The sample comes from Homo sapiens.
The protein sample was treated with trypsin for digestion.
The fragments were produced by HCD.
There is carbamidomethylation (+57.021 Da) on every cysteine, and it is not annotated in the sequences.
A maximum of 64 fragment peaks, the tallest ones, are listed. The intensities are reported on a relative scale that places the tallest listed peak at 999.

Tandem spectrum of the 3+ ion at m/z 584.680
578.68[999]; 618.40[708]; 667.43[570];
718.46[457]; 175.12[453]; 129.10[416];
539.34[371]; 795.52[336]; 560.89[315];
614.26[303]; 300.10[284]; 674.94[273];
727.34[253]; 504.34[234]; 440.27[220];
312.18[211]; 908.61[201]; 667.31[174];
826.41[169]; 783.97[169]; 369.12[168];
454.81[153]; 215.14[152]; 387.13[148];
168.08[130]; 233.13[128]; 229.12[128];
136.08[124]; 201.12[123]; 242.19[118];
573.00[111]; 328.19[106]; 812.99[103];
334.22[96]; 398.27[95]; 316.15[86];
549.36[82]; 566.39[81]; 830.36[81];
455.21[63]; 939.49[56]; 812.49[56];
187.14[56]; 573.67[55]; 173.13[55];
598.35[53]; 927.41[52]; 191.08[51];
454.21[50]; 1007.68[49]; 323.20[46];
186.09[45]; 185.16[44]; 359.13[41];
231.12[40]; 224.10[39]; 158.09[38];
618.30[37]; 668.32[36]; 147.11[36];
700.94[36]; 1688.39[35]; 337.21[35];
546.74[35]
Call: QGMSLDIVLKKVKHR [0.99]
Modifications: none
Elemental formula: C77H138N24O20S
Theoretical neutral mass: 1751.0240 Da
Share of listed intensity explained: 78%
Taxon: Homo sapiens
Neutral mass: 1751.018 Da
Order not fixed by the main ion series: none
Fragment assignments: 158.09 a2; 168.08 b2-H2O; 173.13 internal SL-CO; 175.12 y1; 186.09 b2; 201.12 internal SL; 229.12 internal LD; 242.19 internal LK; 300.10 b3-NH3; 312.18 y2; 316.15 internal SLD; 328.19 internal DIV; 334.22 y5^2+; 387.13 b4-NH3; 398.27 y6^2+; 440.27 y3; 454.81 y7^2+; 504.34 y8^2+; 539.34 y4; 560.89 y9^2+; 578.68 prec-H2O^3+; 598.35 b11-H2O^2+; 614.26 b6-H2O; 618.40 y10^2+; 667.43 y5; 674.94 y11^2+; 718.46 y12^2+; 727.34 b7-H2O; 783.97 y13^2+; 795.52 y6; 812.49 y14^2+; 812.99 y14^2+ isotope; 826.41 b8-H2O; 908.61 y7; 939.49 b9-H2O; 1007.68 y8